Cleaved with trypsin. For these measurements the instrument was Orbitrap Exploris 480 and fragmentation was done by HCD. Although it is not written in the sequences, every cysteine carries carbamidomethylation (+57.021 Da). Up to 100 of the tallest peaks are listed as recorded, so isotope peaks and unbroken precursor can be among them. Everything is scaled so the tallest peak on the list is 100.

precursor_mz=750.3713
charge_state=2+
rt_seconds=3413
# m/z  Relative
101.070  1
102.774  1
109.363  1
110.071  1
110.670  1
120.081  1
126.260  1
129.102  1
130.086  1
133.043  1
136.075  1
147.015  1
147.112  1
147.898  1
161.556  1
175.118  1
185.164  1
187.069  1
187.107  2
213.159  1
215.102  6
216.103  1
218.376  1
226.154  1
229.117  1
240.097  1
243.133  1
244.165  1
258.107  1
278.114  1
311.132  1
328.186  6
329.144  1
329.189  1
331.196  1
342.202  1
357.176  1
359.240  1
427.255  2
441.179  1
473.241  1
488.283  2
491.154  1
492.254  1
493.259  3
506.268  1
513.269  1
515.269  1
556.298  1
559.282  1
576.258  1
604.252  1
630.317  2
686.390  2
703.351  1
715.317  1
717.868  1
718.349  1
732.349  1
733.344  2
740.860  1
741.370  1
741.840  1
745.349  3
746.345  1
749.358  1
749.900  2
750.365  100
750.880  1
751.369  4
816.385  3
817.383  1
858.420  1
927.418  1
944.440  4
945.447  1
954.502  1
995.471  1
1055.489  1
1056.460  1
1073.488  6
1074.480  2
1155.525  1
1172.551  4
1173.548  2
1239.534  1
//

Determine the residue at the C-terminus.
K (lysine).

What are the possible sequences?
DVIVEQADANNSPK [firm]

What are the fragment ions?
precursor^2 at 750.37, y10 at 1073.49, b3 at 328.19, b2 at 215.10, y11 at 1172.55, y9 at 944.44, y8 at 816.39, y7 at 745.35, a2 at 187.11, y11 isotope at 1173.55, b4 at 427.26, y6 at 630.32, y2 at 244.17, int(VI-CO) at 185.16, y9-NH3 at 927.42, y8 isotope at 817.38, y9 isotope at 945.45, int(VI) at 213.16, b3 isotope at 329.19, y10-NH3 at 1056.46, y11-NH3 at 1155.53, int(EQ) at 258.11, y1-H2O at 129.10, int(IVE) at 342.20, int(VEQ) at 357.18, b5 at 556.30, y3 at 331.20, y1 at 147.11, int(EQ-H2O) at 240.10, int(VE) at 229.12, b10 at 1055.49, y1-NH3 at 130.09, imm. Q at 101.07, b12-NH3 at 1239.53, int(EQA) at 329.14, y5 at 559.28, b2 isotope at 216.10, y2-H2O at 226.15, int(AD) at 187.07, int(EQA-H2O) at 311.13

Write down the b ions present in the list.
b2, b3, b4, b5 and b10.

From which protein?
Conserved hypothetical exported TPR repeat protein (RL4046, Q1MBZ6, Rhizobium johnstonii), residues 55 to 68; number of other genes with the same peptide: 1.

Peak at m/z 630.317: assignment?
Peak m/z 630.317 -> y6: the last 6 residues (ANNSPK), charge 1+.